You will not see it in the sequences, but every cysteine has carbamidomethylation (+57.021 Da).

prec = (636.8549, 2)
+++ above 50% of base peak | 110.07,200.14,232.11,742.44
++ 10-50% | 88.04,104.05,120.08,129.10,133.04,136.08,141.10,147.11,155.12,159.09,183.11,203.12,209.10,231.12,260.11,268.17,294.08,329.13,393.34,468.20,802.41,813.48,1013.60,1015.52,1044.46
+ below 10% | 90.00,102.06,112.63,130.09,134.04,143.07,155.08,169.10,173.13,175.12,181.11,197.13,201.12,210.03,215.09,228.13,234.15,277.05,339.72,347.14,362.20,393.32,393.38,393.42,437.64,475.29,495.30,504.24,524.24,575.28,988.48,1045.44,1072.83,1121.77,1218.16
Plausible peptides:
  CVSIAPGLLNTK, very high, 99%
Monoisotopic mass: 1271.6908 Da
Precursor error: +3.5 ppm
Intensity explained: 41%
Backbone bonds with an ion: 7 of 11
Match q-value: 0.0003
Organism: Schistosoma mansoni
Fragment annotation:
147.11: y1+
362.20: y3+
475.29: y4+
742.44: y7+
813.48: y8+
1013.60: y10+
260.11: b2+
347.14: b3+
129.10: y1-H2O+
130.09: y1-NH3+
329.13: b3-H2O+
133.04: a1+
232.11: a2+
268.17: int. PGL
134.04: a1+ 13C
Probably co-isolated: ATLWNIAENNK (2+, m/z 637.33): y4+ 504.24, y5+ 575.28, y7+ 802.41, y8+ 988.48

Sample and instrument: Taxonomy: Schistosoma mansoni. Recorded for this sample: material: esophageal fragment; time: adult, 45 days after mouse infection. The digestion used trypsin.